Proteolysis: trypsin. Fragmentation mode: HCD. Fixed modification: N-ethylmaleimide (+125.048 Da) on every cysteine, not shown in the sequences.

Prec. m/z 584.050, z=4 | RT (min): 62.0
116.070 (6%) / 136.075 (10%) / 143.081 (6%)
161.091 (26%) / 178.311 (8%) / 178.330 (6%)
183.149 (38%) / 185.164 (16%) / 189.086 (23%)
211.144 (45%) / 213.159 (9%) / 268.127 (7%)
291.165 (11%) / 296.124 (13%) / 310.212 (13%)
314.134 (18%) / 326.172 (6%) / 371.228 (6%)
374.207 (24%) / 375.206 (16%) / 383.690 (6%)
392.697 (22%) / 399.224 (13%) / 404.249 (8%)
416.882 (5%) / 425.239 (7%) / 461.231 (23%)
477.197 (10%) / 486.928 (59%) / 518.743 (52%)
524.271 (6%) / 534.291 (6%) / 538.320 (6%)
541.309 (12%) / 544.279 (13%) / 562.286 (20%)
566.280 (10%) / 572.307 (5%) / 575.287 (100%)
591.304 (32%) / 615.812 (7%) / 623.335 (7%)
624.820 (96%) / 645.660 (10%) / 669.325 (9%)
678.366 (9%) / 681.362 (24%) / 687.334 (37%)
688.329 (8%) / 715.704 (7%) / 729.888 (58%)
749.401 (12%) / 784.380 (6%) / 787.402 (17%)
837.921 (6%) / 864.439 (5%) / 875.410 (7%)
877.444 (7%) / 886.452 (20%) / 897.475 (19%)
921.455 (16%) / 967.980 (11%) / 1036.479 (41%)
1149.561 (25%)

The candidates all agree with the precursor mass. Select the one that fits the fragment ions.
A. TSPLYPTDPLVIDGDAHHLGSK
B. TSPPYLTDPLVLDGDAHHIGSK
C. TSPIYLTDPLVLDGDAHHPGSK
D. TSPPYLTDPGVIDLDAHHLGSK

The answer is A. Matched b and y fragment ions: 29 for A, 23 for B, 9 for C and 15 for D.

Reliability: 0.99
Labelled peaks:
| m/z | ion |
|---|---|
| 136.075 | imm. Y |
| 161.091 | a2 |
| 183.149 | internal PL-CO |
| 185.164 | internal LV-CO |
| 189.086 | b2 |
| 211.144 | internal PL |
| 213.159 | internal LV |
| 268.127 | b3-H2O |
| 291.165 | y3 |
| 296.124 | internal PTD-H2O |
| 310.212 | internal PLV |
| 314.134 | internal PTD |
| 326.172 | internal DPL |
| 371.228 | a4 |
| 374.207 | internal PLY |
| 375.206 | y7²⁺ |
| 399.224 | b4 |
| 404.249 | y4 |
| 416.882 | y12³⁺ |
| 425.239 | internal DPLV |
| 461.231 | y9²⁺ |
| 477.197 | internal YPTD |
| 486.928 | y14³⁺ |
| 518.743 | y10²⁺ |
| 524.271 | internal PTDPL |
| 534.291 | a5 |
| 538.320 | internal PLVID |
| 541.309 | y5 |
| 544.279 | b5-H2O |
| 562.286 | b5 |
| 566.280 | y11-H2O²⁺ |
| 572.307 | internal PLYPT |
| 575.287 | y11²⁺ |
| 591.304 | y17³⁺ |
| 615.812 | y12-H2O²⁺ |
| 624.820 | y12²⁺ |
| 645.660 | y18³⁺ |
| 678.366 | y6 |
| 681.362 | y13²⁺ |
| 687.334 | internal PLYPTD |
| 715.704 | y20³⁺ |
| 729.888 | y14²⁺ |
| 749.401 | y7 |
| 787.402 | y15²⁺ |
| 837.921 | y16²⁺ |
| 864.439 | y8 |
| 875.410 | b8 |
| 877.444 | y17-H2O²⁺ |
| 886.452 | y17²⁺ |
| 921.455 | y9 |
| 967.980 | y18²⁺ |
| 1036.479 | y10 |
| 1149.561 | y11 |